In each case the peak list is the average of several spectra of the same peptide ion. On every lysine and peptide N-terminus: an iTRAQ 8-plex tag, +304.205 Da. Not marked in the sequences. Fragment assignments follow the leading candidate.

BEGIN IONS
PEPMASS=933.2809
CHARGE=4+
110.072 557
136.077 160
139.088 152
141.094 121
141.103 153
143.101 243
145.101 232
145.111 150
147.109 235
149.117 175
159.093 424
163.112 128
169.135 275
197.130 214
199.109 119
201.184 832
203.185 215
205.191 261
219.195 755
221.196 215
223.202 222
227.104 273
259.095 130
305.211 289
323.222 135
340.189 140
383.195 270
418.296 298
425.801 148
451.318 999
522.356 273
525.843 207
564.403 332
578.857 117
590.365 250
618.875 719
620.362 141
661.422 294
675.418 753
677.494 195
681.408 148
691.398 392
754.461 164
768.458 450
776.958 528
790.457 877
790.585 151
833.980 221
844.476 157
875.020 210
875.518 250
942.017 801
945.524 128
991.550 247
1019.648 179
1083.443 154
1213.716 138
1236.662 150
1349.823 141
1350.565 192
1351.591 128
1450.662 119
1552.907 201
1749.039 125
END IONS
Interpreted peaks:
451.32: y1 +K
564.40: y2 +I
677.49: y3 +L
790.59: y4 +L
1019.65: y6 +ND
578.86: y7^2 +H
1213.72: y8 +G
1552.91: y11 +PEL
776.96: y11^2
1749.04: y13 +PV
875.02: y13^2
418.30: b1 +L
425.80: b2^2 +K
525.84: b4^2 +AE
590.37: b5^2 +E
618.88: b6^2 +G
1349.82: b7 +I
675.42: b7^2
768.46: b8^2 +W
833.98: b9^2 +M
942.02: b11^2 +TD
991.55: b12^2 +V
169.14: internal VP-CO
197.13: internal VP
199.11: internal PE-CO
227.10: internal PE
259.10: internal EE
340.19: internal PEL
110.07: Imm-H
159.09: Imm-W
305.21: cleaved tag
875.52: y13^2 iso1
Ranking:
#1 LKAEEGIWMTDVPVPELGHNDLLIK, high
Modified residues: only the fixed ones; Molecular formula: C149[13C]21H277N40[15N]3O47S; Calculated monoisotopic mass: 3729.0943 Da; Explained intensity: 56%; Taxon: Escherichia coli; Order taken from the database: A3-E4, T10-D11, P13-V14, P15-L17, N20-D21

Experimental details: Species sampled: Escherichia coli. Method used for fragmentation: HCD.